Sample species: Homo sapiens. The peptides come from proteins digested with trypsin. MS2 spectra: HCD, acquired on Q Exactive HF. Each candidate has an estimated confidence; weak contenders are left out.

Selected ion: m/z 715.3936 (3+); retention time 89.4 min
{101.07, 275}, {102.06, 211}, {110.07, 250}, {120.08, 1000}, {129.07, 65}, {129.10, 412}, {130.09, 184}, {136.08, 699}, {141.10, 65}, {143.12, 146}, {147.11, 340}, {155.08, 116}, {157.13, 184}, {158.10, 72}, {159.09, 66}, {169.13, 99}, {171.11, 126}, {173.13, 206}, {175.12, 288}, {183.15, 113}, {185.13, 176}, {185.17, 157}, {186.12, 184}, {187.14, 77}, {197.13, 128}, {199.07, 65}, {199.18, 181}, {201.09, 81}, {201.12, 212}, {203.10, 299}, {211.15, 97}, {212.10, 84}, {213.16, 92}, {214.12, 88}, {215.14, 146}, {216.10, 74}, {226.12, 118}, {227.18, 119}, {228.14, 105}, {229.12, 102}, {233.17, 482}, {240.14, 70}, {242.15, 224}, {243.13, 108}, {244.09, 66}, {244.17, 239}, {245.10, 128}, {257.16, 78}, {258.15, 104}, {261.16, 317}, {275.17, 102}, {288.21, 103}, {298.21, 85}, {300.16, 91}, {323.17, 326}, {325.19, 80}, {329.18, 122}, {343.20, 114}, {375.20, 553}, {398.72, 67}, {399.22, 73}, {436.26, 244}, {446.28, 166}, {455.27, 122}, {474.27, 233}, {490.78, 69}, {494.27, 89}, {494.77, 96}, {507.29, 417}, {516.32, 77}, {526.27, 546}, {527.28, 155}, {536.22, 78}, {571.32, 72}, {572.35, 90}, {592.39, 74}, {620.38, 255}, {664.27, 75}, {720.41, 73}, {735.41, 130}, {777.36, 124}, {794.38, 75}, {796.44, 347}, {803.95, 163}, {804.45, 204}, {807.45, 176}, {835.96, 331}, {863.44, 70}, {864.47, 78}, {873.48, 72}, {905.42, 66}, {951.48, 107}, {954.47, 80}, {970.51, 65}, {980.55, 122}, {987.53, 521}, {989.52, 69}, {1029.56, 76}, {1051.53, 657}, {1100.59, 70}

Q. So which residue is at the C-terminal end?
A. Lysine (K).

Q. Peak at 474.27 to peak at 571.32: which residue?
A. A gap of 97.05 fits proline (P), residue mass 97.05.

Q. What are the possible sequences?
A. FINVPPQIALPM[Oxidation]YQQLQK, 99%

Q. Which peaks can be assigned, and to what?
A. Q immonium 101.07, F immonium 120.08, y(1)-H2O 129.10, y(1)-NH3 130.09, Y immonium 136.08, y(1) 147.11, a(2) 233.17, y(2)-H2O 257.16, y(2)-NH3 258.15, b(2) 261.16, y(2) 275.17, IAL internal 298.21, PPQ internal 323.17, b(3) 375.20, PPQI internal 436.26, a(4) 446.28, b(4) 474.27, y(8)-CH4SO++ 494.27, y(8)-CH4SO++ M+1 494.77, PPQIA internal 507.29, y(4) 516.32, y(8)++ 526.27, PM[Oxidation]YQ internal 536.22, b(5) 571.32, PPQIAL internal 620.38, PM[Oxidation]YQQL internal 777.36, b(7) 796.44, y(14)-CH4SO++ 803.95, y(14)-CH4SO++ M+1 804.45, y(6) 807.45, y(14)++ 835.96, y(7) 954.47, y(8)-CH4SO 987.53, y(8) 1051.53

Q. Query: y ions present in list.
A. y1, y2, y4, y6, y7, y8 and y14.

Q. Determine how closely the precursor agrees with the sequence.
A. Calculated m/z 715.3906 implies an error of +4.2 ppm.

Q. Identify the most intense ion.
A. The peak at m/z 120.08 is F immonium: the immonium ion of phenylalanine.

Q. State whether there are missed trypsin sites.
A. Missed cleavages: none.